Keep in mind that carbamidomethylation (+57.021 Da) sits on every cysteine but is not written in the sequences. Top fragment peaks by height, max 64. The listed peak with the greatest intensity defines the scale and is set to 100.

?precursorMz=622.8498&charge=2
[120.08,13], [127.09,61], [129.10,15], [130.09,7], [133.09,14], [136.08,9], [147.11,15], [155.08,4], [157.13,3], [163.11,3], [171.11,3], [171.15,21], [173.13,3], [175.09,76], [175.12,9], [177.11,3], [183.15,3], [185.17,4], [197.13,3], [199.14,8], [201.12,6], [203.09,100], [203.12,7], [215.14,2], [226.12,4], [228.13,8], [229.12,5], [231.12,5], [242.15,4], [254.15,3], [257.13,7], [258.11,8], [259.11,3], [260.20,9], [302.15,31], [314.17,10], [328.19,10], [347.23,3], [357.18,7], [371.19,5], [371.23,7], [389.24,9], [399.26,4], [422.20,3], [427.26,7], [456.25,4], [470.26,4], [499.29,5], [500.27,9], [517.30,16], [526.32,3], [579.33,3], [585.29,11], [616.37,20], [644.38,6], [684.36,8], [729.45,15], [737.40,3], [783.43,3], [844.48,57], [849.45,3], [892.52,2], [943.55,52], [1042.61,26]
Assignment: AMVVDIVQELK 99%
PTMs: none
Chemical formula: C55H97N13O17S
Matched intensity: 74%
Cleavages seen: 9 of 10
Protein: Pyridoxal kinase (PDXK, O00764)
Measured neutral mass: 1243.685 Da
Specificity: one end was not made by the enzyme
What each peak is: 147.11 y1; 260.20 y2; 389.24 y3; 517.30 y4; 616.37 y5; 729.45 y6; 844.48 y7; 943.55 y8; 1042.61 y9; 203.09 b2; 302.15 b3; 129.10 y1-18; 130.09 y1-17; 371.23 y3-18; 499.29 y4-18; 500.27 y4-17; 175.09 a2; 171.15 int(VV-28); 199.14 int(VV); 201.12 int(DI-28); 203.12 int(MV-28); 228.13 int(VQ); 229.12 int(DI); 231.12 int(MV); 258.11 int(QE); 314.17 int(VVD); 328.19 int(VDI); 357.18 int(VQE); 371.19 int(QEL); 427.26 int(VVDI); 456.25 int(DIVQ); 470.26 int(IVQE)

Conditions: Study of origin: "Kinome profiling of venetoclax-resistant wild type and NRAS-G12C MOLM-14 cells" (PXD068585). The specimen is from Homo sapiens. The sample: strain: MOLM-14; material: cells; genotype: NRAS G12C; extract: multiplexed kinase inhibitor bead enrichment. Protease used: trypsin. Setup: Q Exactive HF, HCD.